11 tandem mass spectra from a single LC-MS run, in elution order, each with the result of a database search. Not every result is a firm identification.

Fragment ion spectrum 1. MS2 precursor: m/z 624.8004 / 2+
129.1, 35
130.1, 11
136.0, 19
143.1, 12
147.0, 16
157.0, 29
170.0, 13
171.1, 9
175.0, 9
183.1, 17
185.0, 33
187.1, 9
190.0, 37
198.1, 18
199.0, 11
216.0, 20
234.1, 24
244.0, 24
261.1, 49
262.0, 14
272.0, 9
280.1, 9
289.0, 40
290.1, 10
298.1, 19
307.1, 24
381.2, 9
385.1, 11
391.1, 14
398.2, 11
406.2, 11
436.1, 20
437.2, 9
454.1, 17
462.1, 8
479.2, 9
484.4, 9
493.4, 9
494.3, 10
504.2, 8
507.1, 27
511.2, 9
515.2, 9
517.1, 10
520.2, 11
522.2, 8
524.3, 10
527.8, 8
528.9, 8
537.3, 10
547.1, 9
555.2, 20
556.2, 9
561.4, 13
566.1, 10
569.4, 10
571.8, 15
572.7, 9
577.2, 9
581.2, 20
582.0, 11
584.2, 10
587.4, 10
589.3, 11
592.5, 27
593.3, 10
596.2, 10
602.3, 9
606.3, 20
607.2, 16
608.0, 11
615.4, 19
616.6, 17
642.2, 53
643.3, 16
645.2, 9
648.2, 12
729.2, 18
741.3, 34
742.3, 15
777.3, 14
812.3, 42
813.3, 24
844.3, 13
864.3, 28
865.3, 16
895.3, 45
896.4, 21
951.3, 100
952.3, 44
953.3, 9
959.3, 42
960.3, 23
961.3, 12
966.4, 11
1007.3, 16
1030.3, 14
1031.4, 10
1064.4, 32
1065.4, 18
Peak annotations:
951.3,y8
952.3,y8 13C
289.0,y2-H2O
129.1,y1-H2O
185.0,b2
1064.4,y9
157.0,a2
864.3,y7
307.1,y2
581.2,y10++
298.1,b3
729.2,b7
1065.4,y9 13C
865.3,y7 13C
147.0,y1
777.3,y6
648.2,y5
520.2,y4
385.1,b4
406.2,y3
280.1,b3-H2O
Peptide: SPISSEQNVC(+57.02)K (99%)
Modifications: carbamidomethylation on C10; Bonds covered: 10 of 10; Neutral mass: 1247.586 Da

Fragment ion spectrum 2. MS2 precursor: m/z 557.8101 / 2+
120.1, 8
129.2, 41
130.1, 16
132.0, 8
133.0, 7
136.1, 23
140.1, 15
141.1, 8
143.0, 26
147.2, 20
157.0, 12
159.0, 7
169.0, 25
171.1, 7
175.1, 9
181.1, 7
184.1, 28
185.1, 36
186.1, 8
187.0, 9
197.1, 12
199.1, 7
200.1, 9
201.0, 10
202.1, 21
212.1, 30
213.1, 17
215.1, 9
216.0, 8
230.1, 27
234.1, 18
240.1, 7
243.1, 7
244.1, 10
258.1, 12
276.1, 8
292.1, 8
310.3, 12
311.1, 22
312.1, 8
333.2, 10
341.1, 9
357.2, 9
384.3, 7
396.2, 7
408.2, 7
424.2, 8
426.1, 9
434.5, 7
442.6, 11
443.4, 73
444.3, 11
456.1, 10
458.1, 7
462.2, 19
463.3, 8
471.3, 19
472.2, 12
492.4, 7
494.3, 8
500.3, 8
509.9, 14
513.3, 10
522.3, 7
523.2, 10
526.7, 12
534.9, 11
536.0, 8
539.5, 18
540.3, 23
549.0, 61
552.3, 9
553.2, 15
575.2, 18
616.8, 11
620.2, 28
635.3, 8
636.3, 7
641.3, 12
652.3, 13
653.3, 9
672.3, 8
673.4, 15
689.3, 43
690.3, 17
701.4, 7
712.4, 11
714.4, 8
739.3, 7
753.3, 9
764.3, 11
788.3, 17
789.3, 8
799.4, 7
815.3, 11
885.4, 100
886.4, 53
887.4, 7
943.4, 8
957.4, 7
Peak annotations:
885.4,y8
443.4,y8++
549.0,parent-H2O++
886.4,y8 13C
689.3,y6
230.1,b2
540.3,b5
202.1,a2
147.2,y1
462.2,y4
234.1,y2
575.2,y5
690.3,y6 13C
788.3,y7
764.3,b7-H2O
333.2,y3
426.1,b4
635.3,b6-H2O
789.3,y7 13C
522.3,b5-H2O
408.2,b4-H2O
Peptide: QTPVNIEVSK (99%)
Modifications: none; Bonds covered: 8 of 9; Neutral mass: 1113.606 Da

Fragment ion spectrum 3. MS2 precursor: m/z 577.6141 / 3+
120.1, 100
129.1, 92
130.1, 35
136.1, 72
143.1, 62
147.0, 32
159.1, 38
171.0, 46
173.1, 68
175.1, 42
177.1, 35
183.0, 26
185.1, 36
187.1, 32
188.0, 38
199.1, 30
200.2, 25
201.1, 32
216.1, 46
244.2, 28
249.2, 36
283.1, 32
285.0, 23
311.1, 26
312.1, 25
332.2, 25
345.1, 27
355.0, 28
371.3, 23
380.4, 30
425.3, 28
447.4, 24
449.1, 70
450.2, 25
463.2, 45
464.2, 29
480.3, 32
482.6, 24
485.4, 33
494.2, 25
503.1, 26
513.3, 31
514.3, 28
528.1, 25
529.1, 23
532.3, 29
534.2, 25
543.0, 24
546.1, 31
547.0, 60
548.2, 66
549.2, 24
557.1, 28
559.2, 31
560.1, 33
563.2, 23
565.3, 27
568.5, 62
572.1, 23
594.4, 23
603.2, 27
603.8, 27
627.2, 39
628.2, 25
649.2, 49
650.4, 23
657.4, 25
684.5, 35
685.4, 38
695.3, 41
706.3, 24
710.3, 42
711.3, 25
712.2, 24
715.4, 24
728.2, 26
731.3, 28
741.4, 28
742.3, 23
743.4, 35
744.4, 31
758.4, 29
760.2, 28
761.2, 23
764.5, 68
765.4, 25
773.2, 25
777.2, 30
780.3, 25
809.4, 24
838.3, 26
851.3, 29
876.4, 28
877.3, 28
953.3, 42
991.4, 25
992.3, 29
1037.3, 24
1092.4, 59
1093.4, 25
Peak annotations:
120.1,Imm-F
129.1,y1-H2O
136.1,Imm-Y
764.5,b13++
547.0,y10++
1092.4,y10
649.2,y6
216.1,b2
188.0,a2
147.0,y1
777.2,y7
758.4,y13++
876.4,y8
603.2,y11++
345.1,b3-H2O
991.4,y9
1093.4,y10 13C
332.2,y3
534.2,y5
447.4,y4
650.4,y6 13C
Peptide: NTFYITDVQDSDKGK (99%)
Modifications: none; Bonds covered: 12 of 14; Neutral mass: 1729.820 Da

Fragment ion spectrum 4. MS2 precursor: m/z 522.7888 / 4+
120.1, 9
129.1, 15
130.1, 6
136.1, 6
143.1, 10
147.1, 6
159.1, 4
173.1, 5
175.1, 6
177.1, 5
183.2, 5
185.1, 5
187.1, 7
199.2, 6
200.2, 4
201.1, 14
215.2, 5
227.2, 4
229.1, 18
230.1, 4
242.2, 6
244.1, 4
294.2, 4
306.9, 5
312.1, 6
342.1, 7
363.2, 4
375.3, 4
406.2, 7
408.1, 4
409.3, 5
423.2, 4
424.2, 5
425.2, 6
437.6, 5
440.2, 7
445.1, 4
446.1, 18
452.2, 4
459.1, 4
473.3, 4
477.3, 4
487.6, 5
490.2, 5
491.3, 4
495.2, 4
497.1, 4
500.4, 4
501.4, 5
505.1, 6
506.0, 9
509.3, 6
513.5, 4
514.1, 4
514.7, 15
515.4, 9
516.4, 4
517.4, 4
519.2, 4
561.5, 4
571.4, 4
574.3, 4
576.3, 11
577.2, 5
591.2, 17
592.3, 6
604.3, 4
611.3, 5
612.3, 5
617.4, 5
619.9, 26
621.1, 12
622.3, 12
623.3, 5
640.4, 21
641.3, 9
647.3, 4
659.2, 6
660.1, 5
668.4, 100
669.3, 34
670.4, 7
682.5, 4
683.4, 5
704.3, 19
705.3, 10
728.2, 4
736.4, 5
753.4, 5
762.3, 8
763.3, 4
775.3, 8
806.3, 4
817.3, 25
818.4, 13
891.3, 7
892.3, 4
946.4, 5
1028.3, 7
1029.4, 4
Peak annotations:
668.4,y12++
619.9,y11++
640.4,b6
446.1,y12+++ or y8++
514.7,y9++
201.1,b2
622.3,b6-H2O
576.3,y5
705.3,y6
641.3,b6 13C
762.3,y7
406.2,y3
891.3,y8
509.3,b5-H2O
175.1,y1
577.2,y5 13C
623.3,b6-H2O 13C
409.3,b4-NH3
173.1,a2
519.2,y4
763.3,y7 13C
892.3,y8 13C
Peptide: LSKPTLLPPIHEGEGLAC(+57.02)R (99%)
Modifications: carbamidomethylation on C18; Bonds covered: 12 of 18; Neutral mass: 2087.126 Da

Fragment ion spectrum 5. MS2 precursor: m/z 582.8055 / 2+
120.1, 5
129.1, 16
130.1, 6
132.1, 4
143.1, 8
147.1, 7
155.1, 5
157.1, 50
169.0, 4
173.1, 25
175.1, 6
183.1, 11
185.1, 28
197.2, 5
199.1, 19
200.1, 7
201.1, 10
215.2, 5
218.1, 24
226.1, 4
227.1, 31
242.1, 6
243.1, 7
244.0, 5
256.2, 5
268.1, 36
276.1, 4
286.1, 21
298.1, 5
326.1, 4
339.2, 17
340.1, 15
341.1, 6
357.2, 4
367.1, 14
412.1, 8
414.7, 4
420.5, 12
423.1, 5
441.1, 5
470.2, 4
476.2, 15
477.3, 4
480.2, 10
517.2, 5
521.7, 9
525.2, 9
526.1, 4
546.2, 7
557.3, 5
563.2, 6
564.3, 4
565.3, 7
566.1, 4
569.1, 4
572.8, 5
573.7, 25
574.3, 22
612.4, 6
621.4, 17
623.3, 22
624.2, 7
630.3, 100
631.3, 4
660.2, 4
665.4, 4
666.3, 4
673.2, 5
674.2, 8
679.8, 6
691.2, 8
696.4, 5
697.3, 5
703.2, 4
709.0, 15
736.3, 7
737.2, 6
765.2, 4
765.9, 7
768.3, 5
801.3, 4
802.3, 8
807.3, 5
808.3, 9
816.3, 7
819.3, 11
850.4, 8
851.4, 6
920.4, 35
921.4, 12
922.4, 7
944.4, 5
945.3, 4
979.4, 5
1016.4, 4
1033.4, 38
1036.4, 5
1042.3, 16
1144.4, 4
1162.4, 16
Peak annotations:
157.1,y1-H2O
573.7,parent-H2O++
623.3,y5
476.2,y4
525.2,b5-NH3
850.4,y7
412.1,b4-NH3
624.2,y5 13C
175.1,y1
120.1,Imm-F
1036.4,y9
298.1,b3-NH3
276.1,y2
477.3,y4 13C
526.1,b5-NH3 13C
169.0,b2-NH3
Peptide: QGENLFSITR (90%)
Modifications: none; Bonds covered: 6 of 9; Neutral mass: 1163.596 Da

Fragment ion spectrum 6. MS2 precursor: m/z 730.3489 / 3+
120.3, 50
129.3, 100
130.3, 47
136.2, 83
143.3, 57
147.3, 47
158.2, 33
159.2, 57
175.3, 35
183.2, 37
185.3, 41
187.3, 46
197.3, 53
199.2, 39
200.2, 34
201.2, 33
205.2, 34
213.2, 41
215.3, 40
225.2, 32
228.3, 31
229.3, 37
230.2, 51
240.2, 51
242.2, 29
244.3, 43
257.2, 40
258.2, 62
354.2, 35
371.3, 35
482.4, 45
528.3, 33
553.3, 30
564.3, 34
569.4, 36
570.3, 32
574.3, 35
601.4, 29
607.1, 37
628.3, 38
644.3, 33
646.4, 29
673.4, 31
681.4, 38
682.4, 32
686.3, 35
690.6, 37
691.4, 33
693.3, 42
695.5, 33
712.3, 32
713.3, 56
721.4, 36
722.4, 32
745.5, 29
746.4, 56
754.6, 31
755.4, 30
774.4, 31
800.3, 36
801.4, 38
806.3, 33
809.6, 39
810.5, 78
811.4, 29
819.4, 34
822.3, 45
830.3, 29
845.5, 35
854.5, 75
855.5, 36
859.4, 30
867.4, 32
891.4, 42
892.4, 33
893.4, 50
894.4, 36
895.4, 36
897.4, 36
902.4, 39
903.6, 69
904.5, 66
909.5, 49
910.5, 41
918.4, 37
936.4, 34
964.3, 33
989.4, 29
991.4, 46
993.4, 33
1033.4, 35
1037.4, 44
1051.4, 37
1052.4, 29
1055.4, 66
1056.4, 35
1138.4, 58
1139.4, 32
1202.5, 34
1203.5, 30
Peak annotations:
854.5,y16++
1138.4,y11 or b10
893.4,y8
681.4,b6
918.4,y17++
1051.4,y10 or b9
800.3,b15++
894.4,y8 13C
354.2,b3
964.3,y9
806.3,y7
553.3,b5
Peptide: (-17.03)-QLEQAQQELSSASSEEDKAK (99%)
Modifications: cyclisation to pyroglutamate on the N-terminus; Bonds covered: 8 of 19; Neutral mass: 2188.025 Da

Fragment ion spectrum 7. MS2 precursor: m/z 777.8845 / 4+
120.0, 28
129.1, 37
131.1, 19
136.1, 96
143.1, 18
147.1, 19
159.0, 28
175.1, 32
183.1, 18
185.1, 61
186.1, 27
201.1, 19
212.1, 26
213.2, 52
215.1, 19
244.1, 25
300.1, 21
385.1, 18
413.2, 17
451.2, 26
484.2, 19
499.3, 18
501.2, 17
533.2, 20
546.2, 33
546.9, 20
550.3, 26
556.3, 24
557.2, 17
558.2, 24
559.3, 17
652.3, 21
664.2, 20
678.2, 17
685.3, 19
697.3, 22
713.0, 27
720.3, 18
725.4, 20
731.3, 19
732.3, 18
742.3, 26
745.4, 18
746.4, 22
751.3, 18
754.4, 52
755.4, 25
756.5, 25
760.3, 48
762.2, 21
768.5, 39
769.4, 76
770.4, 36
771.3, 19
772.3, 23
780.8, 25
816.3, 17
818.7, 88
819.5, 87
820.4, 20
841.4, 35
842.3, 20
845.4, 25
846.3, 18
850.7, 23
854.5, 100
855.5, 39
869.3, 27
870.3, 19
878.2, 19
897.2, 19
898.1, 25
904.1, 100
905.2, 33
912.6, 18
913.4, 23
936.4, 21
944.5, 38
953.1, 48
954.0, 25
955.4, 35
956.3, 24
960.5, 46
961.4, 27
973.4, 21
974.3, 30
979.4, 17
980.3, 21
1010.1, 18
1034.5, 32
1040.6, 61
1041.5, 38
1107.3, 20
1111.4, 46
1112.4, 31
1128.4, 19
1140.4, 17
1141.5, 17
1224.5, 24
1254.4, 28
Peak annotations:
904.1,y16++
854.5,y15++
136.1,Imm-Y
818.7,y14++ or y21+++
769.4,b7
185.1,a2
1040.6,y18++
213.2,b2
960.5,y17++
1111.4,y9
175.1,y1
1112.4,y9 13C
974.3,y8
713.0,y12++
558.2,b5
1224.5,y10
685.3,y6
499.3,y4
751.3,b7-H2O
Peptide: VIETDPNPYC(+57.02)IVAPDTVIHC(+57.02)EGEPVKR (99%)
Modifications: carbamidomethylation on C10 and carbamidomethylation on C20; Bonds covered: 14 of 26; Neutral mass: 3107.509 Da

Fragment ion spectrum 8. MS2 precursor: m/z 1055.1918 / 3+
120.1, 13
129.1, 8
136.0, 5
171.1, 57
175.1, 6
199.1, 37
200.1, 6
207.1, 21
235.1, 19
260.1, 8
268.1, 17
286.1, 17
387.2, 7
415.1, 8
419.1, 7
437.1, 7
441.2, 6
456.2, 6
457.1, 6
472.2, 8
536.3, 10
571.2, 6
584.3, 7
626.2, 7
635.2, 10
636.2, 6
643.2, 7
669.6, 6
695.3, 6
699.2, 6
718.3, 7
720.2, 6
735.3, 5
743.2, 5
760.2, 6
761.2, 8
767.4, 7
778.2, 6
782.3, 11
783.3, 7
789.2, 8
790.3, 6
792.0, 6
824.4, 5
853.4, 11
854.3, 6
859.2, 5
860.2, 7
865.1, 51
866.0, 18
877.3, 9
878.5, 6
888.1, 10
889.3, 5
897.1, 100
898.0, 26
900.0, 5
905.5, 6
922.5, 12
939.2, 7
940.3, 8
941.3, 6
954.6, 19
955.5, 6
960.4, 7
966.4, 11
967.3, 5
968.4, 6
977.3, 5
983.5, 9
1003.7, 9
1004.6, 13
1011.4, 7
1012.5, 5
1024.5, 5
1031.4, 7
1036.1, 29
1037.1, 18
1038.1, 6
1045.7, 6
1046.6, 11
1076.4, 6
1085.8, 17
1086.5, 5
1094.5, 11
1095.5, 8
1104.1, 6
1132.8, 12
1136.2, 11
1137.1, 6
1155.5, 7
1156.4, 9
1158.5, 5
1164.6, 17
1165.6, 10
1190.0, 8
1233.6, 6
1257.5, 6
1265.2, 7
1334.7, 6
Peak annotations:
897.1,y16++
171.1,a2
199.1,b2
1036.1,y18++
954.6,y17++
286.1,b3
1164.6,y21++
268.1,b3-H2O
1085.8,y19++
120.1,Imm-F
782.3,y6
966.4,y8
1136.2,y20++
853.4,y7
1094.5,y9
536.3,y4
888.1,y16-H2O++
635.2,b6 or y5
260.1,y2
1095.5,y9 13C
129.1,y1-H2O
415.1,b4-H2O
783.3,y6 13C
854.3,y7 13C
967.3,y8 13C
136.0,Imm-Y
977.3,b10-NH3
Peptide: VVSFSDSNGTVYDPSGVDKDKLAFVM(+15.99)ELK (99%)
Modifications: oxidation on M26; Bonds covered: 14 of 28; Neutral mass: 3162.554 Da

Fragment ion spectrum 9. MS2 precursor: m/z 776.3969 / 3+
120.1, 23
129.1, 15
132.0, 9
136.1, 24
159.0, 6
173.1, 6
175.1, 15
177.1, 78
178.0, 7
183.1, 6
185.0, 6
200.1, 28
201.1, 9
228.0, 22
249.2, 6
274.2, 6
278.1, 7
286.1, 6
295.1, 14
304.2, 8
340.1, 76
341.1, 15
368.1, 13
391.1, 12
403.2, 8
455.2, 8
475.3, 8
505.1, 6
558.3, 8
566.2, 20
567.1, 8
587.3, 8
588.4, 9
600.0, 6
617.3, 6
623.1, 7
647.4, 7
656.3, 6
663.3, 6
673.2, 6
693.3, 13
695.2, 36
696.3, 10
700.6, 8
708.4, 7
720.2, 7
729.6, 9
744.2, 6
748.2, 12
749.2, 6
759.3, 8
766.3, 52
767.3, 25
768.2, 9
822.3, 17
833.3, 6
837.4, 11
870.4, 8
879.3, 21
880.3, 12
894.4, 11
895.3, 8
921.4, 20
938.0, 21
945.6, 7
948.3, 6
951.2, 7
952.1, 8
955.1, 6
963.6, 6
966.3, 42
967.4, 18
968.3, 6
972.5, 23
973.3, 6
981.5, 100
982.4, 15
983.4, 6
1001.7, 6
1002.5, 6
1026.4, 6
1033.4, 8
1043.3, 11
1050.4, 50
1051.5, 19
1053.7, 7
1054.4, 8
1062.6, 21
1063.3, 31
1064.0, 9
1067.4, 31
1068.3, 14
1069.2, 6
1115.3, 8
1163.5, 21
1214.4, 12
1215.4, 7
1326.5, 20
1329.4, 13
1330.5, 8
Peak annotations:
1050.4,y18++
200.1,a2
136.1,Imm-Y
228.0,b2
1062.6,y9
175.1,y1
588.4,y10++
587.3,y5
Peptide: NIPTYIILSHIDEAC(+57.02)PEVSR (90%)
Modifications: carbamidomethylation on C15; Bonds covered: 5 of 19; Neutral mass: 2326.169 Da

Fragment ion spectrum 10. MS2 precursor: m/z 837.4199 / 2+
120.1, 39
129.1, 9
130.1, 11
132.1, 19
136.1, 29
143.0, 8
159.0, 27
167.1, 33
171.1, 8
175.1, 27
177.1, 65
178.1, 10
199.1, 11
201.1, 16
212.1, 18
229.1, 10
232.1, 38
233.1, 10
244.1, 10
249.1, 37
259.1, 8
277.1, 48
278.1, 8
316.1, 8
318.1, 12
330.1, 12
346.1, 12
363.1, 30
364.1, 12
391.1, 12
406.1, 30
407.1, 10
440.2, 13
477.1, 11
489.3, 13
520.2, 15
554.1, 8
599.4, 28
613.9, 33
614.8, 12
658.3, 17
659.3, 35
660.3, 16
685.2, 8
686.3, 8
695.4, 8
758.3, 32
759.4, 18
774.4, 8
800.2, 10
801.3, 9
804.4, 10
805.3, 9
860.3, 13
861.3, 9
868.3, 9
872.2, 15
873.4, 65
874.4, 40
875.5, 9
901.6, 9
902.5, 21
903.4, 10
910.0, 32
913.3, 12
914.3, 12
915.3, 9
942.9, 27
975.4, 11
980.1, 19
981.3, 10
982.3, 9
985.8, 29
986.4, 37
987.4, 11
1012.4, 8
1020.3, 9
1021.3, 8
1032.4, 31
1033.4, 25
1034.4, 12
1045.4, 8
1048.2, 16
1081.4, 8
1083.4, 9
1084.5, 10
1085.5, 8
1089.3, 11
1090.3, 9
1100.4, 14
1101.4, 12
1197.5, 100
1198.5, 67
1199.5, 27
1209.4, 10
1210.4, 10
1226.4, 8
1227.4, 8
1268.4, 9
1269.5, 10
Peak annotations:
1197.5,y11
1198.5,y11 13C
873.4,y8
277.1,b2
874.4,y8 13C
249.1,a2
986.4,y9
659.3,y6
758.3,y7
406.1,b3
599.4,y11++
175.1,y1
159.0,Imm-W
759.4,y7 13C
660.3,y6 13C
1100.4,y10
489.3,y4
987.4,y9 13C
477.1,b4
407.1,b3 13C
259.1,b2-H2O
Peptide: FEEAPNIDVGLGAWR (99%)
Modifications: none; Bonds covered: 10 of 14; Neutral mass: 1672.825 Da

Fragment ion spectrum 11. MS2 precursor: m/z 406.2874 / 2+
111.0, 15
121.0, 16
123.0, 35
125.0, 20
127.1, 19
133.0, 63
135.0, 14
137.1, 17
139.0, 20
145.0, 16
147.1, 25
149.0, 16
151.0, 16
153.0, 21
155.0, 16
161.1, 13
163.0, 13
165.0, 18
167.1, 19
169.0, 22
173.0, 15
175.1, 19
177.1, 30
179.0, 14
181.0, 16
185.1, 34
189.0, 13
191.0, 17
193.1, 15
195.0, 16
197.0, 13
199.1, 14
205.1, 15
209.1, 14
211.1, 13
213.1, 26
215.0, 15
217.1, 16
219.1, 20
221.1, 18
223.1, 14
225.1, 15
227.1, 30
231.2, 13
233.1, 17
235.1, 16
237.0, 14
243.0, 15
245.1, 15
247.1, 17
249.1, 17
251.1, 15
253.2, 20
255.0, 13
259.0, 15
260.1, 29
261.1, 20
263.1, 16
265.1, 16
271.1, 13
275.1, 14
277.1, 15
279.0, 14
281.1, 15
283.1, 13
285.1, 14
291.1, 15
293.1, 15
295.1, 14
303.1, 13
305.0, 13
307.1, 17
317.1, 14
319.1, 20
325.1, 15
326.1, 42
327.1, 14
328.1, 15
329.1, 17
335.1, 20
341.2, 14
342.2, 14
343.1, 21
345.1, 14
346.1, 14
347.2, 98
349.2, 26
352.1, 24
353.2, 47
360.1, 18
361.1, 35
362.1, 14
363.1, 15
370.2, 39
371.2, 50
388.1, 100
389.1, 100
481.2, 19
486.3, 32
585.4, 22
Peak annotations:
326.1,b3
486.3,y4
227.1,b2
260.1,y2
147.1,y1
585.4,y5
209.1,b2-H2O
199.1,a2
Peptide: (+42.01)-ALVLLLK (80%)
Neutral mass: 810.560 Da

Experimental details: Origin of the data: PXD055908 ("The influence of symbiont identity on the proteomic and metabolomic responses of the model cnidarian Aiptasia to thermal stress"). Taxon: Exaiptasia diaphana. Sample conditions: material: host tissue fraction (symbionts removed). Proteins were subjected to digestion with trypsin. The instrument in this experiment was Orbitrap Fusion Lumos; ions were fragmented by HCD. The fragment scans are low resolution (about ±0.5 m/z).